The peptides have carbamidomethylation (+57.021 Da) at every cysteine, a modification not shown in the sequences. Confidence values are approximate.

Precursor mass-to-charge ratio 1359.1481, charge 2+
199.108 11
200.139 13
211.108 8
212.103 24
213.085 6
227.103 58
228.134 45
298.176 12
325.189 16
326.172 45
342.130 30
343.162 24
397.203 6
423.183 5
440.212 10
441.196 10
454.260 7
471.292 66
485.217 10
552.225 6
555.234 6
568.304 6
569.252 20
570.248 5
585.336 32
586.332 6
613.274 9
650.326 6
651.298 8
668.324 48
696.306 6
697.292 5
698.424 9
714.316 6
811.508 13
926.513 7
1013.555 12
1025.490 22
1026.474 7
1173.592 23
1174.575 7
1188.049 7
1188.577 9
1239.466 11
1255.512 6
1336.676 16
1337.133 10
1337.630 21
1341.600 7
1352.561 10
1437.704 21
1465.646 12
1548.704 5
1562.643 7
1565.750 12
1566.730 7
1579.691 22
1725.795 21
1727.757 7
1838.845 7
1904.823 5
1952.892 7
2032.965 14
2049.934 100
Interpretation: NLDPEVPNLCQTYCSDLLNPNLK [99%]
Formula: C116H185N31O40S2; Calculated mass: 2716.2837 Da; Precursor mass error: -0.7 ppm; Intensity explained: 80%; Protein: Sperm acrosome membrane-associated protein 3 (SPACA3, M3YTM7)
Assignments: 2049.934 [y17], 471.292 [y4], 227.103 [internal-PE], 668.324 [b6], 228.134 [b2], 326.172 [internal-LDP], 585.336 [y5], 342.130 [internal-DPE], 343.162 [b3], 212.103 [internal-PN], 1173.592 [y10], 1025.490 [y17 2+], 1725.795 [y14], 1437.704 [y12], 569.252 [b5], 1336.676 [y11], 325.189 [internal-PNL], 2032.965 [y17-NH3], 200.139 [a2], 811.508 [y7], 1013.555 [y9], 1565.750 [y13], 199.108 [internal-PE-CO], 485.217 [internal-PNLC], 441.196 [internal-DPEV], 440.212 [b4], 613.274 [internal-PNLCQ], 698.424 [y6], 211.108 [b2-NH3], 651.298 [b6-NH3], 454.260 [y4-NH3], 1952.892 [y16], 1838.845 [y15], 926.513 [y8], 1188.049 [y20 2+], 213.085 [internal-DP], 650.326 [b6-H2O], 568.304 [y5-NH3], 552.225 [b5-NH3], 423.183 [b4-NH3]

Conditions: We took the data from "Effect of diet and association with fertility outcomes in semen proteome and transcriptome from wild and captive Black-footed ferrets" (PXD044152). The sample was obtained from Mustela nigripes. Sample conditions: material: semen (pooled by diet group); method: C18 nanoLC 60 min, Orbitrap Exploris 480, data-dependent acquisition. Protein digestion was performed with trypsin.